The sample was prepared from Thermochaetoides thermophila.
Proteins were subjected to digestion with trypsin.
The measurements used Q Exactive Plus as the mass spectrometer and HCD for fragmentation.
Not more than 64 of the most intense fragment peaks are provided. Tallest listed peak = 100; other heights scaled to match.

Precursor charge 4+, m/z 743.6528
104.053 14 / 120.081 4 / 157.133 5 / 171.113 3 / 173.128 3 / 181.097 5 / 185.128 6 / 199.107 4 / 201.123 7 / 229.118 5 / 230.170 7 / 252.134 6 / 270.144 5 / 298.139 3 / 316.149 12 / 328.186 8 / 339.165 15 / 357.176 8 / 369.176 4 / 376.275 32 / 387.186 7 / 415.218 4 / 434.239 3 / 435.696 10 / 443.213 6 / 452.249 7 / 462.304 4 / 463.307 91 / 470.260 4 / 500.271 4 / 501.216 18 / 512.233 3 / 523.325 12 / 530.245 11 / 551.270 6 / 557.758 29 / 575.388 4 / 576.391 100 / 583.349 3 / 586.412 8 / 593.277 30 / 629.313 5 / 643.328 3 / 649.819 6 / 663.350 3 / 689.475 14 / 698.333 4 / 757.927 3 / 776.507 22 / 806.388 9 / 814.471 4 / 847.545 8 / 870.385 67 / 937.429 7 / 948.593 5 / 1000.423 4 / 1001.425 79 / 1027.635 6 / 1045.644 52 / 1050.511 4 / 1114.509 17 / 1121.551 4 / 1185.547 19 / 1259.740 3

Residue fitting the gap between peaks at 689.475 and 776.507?
The spacing comes out at 87.032. That corresponds to serine (S), residue mass 87.032.

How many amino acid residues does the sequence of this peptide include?
24 residues long.

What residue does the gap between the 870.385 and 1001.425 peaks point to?
It works out to 131.040, which fits methionine (M) (residue mass 131.040).

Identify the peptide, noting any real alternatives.
1) [TMT6plex]-M[Oxidation]SSFGDMIALSDIVDVPTASIISK[TMT6plex]: strong, 90%

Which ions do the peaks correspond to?
376.275 -> y1, 463.307 -> y2, 576.391 -> y3, 689.475 -> y4, 776.507 -> y5, 847.545 -> y6, 948.593 -> y7, 1045.644 -> y8, 523.325 -> y8 2+, 1259.740 -> y10, 551.270 -> b3, 698.333 -> b4, 870.385 -> b6, 1001.425 -> b7, 1114.509 -> b8, 1185.547 -> b9, 1027.635 -> y8-H2O, 806.388 -> b6-CH4SO, 937.429 -> b7-CH4SO, 1050.511 -> b8-CH4SO, 1121.551 -> b9-CH4SO, 157.133 -> internal-IA-CO, 171.113 -> internal-PT-CO, 173.128 -> internal-LS-CO, 181.097 -> internal-PT-H2O, 185.128 -> internal-IA, 199.107 -> internal-PT, 201.123 -> internal-LS, 229.118 -> internal-DI, 252.134 -> internal-PTA-H2O, 270.144 -> internal-PTA, 298.139 -> internal-LSD-H2O, 316.149 -> internal-LSD, 328.186 -> internal-DIV, 357.176 -> internal-PTAS, 387.186 -> internal-ALSD, 415.218 -> internal-SDIV, 443.213 -> internal-DIVD, 470.260 -> internal-PTASI, 583.349 -> internal-PTASII, 104.053 -> immonium M, 120.081 -> immonium F, 230.170 -> tag ion

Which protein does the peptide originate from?
Putative bifunctional purine biosynthesis protein (CTHT_0057880, G0SCN7, Chaetomium thermophilum), residues 311 to 334.